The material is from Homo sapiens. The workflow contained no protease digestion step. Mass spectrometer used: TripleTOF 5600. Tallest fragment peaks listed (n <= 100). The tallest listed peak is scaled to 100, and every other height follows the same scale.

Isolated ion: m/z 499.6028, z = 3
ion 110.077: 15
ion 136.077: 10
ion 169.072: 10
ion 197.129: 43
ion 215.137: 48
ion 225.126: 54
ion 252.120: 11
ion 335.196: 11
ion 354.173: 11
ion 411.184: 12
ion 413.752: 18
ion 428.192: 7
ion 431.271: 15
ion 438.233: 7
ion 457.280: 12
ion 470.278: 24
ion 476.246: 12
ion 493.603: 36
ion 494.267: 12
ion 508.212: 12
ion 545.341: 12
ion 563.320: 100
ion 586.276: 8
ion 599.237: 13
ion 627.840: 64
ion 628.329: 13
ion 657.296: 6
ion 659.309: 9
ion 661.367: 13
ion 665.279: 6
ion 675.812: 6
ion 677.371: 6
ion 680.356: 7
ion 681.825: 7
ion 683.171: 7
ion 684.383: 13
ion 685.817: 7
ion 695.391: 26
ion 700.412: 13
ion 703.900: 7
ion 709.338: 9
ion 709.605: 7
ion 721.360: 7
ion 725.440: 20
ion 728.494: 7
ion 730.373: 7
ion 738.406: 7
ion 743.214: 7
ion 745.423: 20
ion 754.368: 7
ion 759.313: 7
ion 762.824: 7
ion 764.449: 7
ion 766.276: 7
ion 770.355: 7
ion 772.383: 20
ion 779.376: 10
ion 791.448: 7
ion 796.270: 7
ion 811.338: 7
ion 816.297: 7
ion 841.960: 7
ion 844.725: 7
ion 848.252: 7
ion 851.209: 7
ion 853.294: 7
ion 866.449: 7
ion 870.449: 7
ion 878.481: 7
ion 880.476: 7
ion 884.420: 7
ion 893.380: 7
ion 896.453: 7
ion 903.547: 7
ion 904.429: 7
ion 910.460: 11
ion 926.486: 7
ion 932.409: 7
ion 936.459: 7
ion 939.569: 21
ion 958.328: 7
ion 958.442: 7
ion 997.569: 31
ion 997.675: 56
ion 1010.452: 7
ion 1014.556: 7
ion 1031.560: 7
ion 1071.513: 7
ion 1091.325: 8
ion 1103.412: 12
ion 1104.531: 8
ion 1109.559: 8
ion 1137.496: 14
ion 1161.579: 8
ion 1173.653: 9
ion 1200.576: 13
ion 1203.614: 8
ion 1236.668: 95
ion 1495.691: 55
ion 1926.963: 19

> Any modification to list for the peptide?
No modifications to list.

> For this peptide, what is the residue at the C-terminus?
It is leucine or isoleucine (L/I).

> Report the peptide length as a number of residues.
Its length is 13 residues.

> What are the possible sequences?
1) ELEGEITTLNHKL (confidence 0.99)

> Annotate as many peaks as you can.
215.137 a(2) | 225.126 b(2)-H2O | 354.173 b(3)-H2O | 411.184 b(4)-H2O | 413.752 y(7)^2 | 470.278 y(8)^2 | 493.603 precursor-H2O^3 | 494.267 y(4)-NH3 | 563.320 y(10)^2 | 627.840 y(11)^2 | 684.383 y(12)^2 | 725.440 y(6) | 754.368 b(7)-H2O | 772.383 b(7) | 939.569 y(8) | 1236.668 y(11)-H2O

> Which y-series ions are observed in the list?
y6, y7, y8, y10, y11 and y12.

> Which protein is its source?
Bone marrow stromal antigen 2 (BST2, Q10589), residues 115 to 127.